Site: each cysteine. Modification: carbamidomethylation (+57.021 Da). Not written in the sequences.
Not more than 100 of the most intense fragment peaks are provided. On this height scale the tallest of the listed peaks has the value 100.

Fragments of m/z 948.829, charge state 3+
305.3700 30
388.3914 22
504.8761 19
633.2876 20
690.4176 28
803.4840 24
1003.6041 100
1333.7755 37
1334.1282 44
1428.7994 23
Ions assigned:
- y6, 690.42
- y7, 803.48
- y9, 1003.60
Interpretation: ACGPAILTQEDM[+15.9949]LPQTVTVLSTLITR (possible, 60%); something else (possible, 40%)

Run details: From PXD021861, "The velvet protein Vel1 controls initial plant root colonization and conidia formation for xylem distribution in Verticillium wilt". The material is from Verticillium dahliae JR2. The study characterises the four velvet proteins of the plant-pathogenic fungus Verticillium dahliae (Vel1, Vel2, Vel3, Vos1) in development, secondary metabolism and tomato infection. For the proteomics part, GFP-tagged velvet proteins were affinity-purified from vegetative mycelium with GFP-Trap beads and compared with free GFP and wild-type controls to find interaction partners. Sample details: strain: JR2; material: mycelium; medium: potato dextrose medium; time: 72 h growth; extract: GFP-Trap affinity pull-down. Digestion was done with trypsin. Measurements were performed with Q Exactive HF as the instrument. Charge deconvolution was applied to those fragments whose charge was readable.